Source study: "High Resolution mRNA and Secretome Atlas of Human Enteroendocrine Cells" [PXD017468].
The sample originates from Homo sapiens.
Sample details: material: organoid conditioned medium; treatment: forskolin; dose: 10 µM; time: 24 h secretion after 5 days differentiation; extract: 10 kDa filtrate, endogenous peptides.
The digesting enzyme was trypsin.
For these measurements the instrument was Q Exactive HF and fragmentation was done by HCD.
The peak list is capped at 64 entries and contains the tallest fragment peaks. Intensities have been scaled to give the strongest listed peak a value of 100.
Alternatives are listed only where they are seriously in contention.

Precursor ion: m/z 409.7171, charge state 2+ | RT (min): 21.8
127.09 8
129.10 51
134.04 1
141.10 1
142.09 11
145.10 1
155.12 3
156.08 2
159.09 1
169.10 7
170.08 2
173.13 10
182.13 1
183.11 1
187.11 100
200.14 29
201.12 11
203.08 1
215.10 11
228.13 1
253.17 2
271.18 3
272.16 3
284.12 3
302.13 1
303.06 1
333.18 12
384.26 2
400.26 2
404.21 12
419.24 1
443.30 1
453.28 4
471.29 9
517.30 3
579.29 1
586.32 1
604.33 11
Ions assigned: 134.04: y1 +D, 333.18: y3 +KA, 404.21: y4 +A, 517.30: y5 +L, 604.33: y6 +S, 215.10: b2 +DV, 302.13: b3 +S, 586.32: y6-18, 284.12: b3-18, 187.11: a2, 173.13: SL-28 internal, 183.11: SL-18 internal, 200.14: AK internal, 201.12: SL internal, 271.18: AKA internal, 272.16: SLA internal, 384.26: LAKA internal, 400.26: SLAK internal
Peptide call: DVSLAKAD [0.99]
Modifications: none; Molecular formula: C34H59N9O14; Calculated monoisotopic mass: 817.4181 Da; Matched intensity: 66%; Protein's organism: Homo sapiens; Neutral mass: 817.420 Da; Specificity: one end was not made by the enzyme; Order not fixed by the main ion series: D1-V2, K6-A7